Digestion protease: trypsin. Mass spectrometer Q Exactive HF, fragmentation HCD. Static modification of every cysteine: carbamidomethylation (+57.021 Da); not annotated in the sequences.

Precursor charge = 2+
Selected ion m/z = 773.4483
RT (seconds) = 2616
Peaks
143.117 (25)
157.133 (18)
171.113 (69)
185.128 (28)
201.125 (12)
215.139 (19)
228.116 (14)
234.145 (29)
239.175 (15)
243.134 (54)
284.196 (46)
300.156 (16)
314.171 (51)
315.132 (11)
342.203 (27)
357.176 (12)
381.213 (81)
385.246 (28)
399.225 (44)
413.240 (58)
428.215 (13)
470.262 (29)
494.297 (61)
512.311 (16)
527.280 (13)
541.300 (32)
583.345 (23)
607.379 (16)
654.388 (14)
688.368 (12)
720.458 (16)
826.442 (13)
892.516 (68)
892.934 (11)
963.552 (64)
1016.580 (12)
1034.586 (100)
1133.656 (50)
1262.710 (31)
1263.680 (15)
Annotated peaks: 143.117 [a_2] | 157.133 [int(AL-CO)] | 171.113 [b_2] | 185.128 [int(AL)] | 215.139 [int(LE-CO)] | 234.145 [y_2] | 243.134 [int(LE)] | 284.196 [b_3] | 300.156 [int(EVA)] | 314.171 [int(ALE)] | 315.132 [int(AAGD)] | 342.203 [int(LEV)] | 357.176 [int(AGDL)] | 381.213 [y_3] | 385.246 [a_4] | 399.225 [int(GDLI)] | 413.240 [b_4] | 494.297 [y_4] | 512.311 [b_5] | 583.345 [b_6] | 607.379 [y_5] | 654.388 [b_7] | 720.458 [y_6] | 826.442 [b_9] | 892.516 [y_8] | 963.552 [y_9] | 1016.580 [y_10-H2O] | 1034.586 [y_10] | 1133.656 [y_11] | 1262.710 [y_12]
Assignment: VALEVAAGDLIIFSK (0.99)
Precursor error: +0.4 ppm
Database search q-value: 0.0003
Order taken from the database: V1-A2, G8-D9, S14-K15